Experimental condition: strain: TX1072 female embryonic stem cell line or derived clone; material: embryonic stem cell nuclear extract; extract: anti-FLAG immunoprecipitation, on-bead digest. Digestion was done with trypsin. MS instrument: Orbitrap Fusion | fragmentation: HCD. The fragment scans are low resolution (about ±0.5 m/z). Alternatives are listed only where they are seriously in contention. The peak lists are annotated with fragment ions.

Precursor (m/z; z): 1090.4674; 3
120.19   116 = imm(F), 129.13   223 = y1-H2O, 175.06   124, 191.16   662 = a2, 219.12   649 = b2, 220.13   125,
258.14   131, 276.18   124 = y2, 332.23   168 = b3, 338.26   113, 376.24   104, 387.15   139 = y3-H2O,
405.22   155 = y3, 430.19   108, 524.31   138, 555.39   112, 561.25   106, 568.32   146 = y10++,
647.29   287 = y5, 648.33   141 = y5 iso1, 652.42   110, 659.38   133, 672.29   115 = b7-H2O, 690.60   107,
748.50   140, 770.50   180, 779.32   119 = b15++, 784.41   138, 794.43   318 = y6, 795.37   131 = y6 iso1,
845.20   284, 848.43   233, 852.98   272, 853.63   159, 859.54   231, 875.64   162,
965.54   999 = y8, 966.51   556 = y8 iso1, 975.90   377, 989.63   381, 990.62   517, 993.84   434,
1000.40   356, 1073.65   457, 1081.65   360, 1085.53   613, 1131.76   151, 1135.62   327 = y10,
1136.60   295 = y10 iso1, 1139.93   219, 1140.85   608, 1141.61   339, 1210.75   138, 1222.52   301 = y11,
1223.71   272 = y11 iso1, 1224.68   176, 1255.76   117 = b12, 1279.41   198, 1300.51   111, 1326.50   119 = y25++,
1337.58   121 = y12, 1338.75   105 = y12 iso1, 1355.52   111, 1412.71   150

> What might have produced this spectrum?
- AFLDGDADAHQNNSTSSNSDSGIGNFNQEEK, 0.99

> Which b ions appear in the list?
b2, b3, b12 and b15.